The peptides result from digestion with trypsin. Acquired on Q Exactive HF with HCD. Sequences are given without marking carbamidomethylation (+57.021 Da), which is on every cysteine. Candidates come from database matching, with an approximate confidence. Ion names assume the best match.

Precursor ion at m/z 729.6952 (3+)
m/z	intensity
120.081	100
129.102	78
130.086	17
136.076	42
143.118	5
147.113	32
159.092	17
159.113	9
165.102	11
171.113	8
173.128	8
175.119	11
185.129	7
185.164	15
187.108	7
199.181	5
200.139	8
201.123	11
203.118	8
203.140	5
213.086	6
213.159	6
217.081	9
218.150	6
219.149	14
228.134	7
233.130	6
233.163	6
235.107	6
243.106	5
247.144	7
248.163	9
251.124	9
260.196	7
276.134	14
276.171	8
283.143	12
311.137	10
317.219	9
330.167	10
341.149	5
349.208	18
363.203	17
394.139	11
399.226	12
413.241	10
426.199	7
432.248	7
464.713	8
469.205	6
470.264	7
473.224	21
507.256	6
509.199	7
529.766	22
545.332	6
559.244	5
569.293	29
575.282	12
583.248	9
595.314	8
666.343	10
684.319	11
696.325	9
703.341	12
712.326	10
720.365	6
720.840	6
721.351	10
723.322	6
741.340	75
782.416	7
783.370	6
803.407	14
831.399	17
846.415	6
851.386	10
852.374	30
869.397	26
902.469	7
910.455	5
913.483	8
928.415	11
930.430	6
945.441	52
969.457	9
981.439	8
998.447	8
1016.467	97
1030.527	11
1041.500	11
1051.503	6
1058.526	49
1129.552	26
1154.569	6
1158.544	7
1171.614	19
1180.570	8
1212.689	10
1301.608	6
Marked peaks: 147.113: y1+ +K, 248.163: y2+ +T, 349.208: y3+ +T, 569.293: y5+ +GY, 684.319: y6+ +D, 741.340: y7+ +G, 869.397: y8+ +Q, 1016.467: y9+ +F, 1129.552: y10+ +I, 276.171: b2+ +KF, 363.203: b3+ +S, 575.282: b5+ +PD, 703.341: b6+ +Q, 831.399: b7+ +Q, 945.441: b8+ +N, 473.224: b8++, 1058.526: b9+ +L, 529.766: b9++, 1171.614: b10+ +I, 129.102: y1-H2O+, 130.086: y1-NH3+, 851.386: y8-H2O+, 852.374: y8-NH3+, 426.199: y8-H2O++, 928.415: b8-NH3+, 464.713: b8-NH3++, 1041.500: b9-NH3+, 803.407: a7+, 1030.527: a9+, 200.139: int(NL-CO), 213.086: int(PD), 228.134: int(NL), 235.107: int(FS), 243.106: int(QN), 276.134: int(FQ), 469.205: int(PDQQ), 583.248: int(PDQQN), 120.081: immonium F, 136.076: immonium Y
Candidate: KFSPDQQNLIFQGDGYTTK
Confidence: confident, 99%
Elemental formula: C98H147N25O32; Precursor error: -0.3 ppm; Matched intensity: 66%; Cleavages seen: 15 of 18; Neutral mass: 2186.064 Da; Specificity: one end was not made by the enzyme; Order taken from the database: K1-F2, P4-D5, G15-Y16